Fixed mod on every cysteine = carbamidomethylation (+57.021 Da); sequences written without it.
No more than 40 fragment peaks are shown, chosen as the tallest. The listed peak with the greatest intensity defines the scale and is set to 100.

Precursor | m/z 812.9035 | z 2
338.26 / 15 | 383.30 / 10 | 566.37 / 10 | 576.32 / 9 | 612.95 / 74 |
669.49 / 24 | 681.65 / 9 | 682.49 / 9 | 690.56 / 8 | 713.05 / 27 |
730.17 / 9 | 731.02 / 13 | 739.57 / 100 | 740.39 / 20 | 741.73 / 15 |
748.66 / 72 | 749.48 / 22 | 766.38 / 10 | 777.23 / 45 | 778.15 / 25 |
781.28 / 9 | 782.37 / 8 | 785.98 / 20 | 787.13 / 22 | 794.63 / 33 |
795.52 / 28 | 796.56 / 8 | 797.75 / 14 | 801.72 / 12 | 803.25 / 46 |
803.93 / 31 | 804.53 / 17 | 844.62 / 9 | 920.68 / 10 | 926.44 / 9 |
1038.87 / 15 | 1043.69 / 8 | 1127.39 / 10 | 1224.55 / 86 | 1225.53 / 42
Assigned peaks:
m/z 338.26: y2
m/z 566.37: y4
m/z 766.38: y6
m/z 926.44: y7
m/z 1127.39: y9
m/z 1224.55: y10
m/z 612.95: y10(2+)
m/z 669.49: y11(2+)
m/z 713.05: y12(2+)
m/z 383.30: b4-H2O
m/z 682.49: b7-NH3
m/z 803.93: prec-H2O(2+)
m/z 1225.53: y10 isotope
Peptide call: SISLPNSCSILDYR
How sure: 99%
Next best: none in contention
PTMs: only the fixed ones; Formula: C69H113N19O24S; Monoisotopic mass: 1623.7927 Da; Precursor mass error: -0.1 ppm; Matched intensity: 37%; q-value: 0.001; Organism: Mus musculus; Neutral mass: 1623.792 Da; Termini: one end was not made by the enzyme; Order not fixed by the main ion series: S1-I2, N6-S7, S9-I10, L11-D12, Y13-R14

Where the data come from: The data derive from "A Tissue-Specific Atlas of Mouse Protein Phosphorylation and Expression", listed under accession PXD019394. The material is from Mus musculus. Experimental condition: run type: fraction series; material: brain; extract: whole proteome, in-gel tryptic digest; fraction: 1. Peptides were produced with trypsin as the protease. Mass spectrometer: LTQ Orbitrap. Fragmentation method: CID. The fragment scans are low resolution (about ±0.5 m/z).